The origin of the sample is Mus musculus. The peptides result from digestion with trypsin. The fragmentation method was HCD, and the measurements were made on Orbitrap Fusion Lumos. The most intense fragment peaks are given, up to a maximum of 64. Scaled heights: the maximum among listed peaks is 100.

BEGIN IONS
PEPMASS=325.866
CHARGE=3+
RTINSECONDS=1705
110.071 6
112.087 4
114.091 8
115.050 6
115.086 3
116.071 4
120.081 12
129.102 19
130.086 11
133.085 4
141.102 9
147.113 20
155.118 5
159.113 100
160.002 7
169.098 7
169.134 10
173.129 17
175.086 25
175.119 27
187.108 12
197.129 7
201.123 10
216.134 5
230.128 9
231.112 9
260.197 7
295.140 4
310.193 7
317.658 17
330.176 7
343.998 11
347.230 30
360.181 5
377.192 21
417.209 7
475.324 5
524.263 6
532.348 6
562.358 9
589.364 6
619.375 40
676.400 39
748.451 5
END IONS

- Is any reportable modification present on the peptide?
  Yes. Modification(s): a diglycine remnant of ubiquitin on K5.

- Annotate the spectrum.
  147.113 y1 +K; 260.197 y2 +L; 347.230 y3 +S; 589.364 y4 +K[GG]; 676.400 y5 +S; 201.123 b2 +LS; 129.102 y1-H2O; 130.086 y1-NH3; 173.129 a2; 417.209 internal SK[GG]S

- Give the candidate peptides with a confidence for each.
  LSVSK[GG]SLK
Confidence: 0.99

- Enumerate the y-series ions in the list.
  y1, y2, y3, y4 and y5.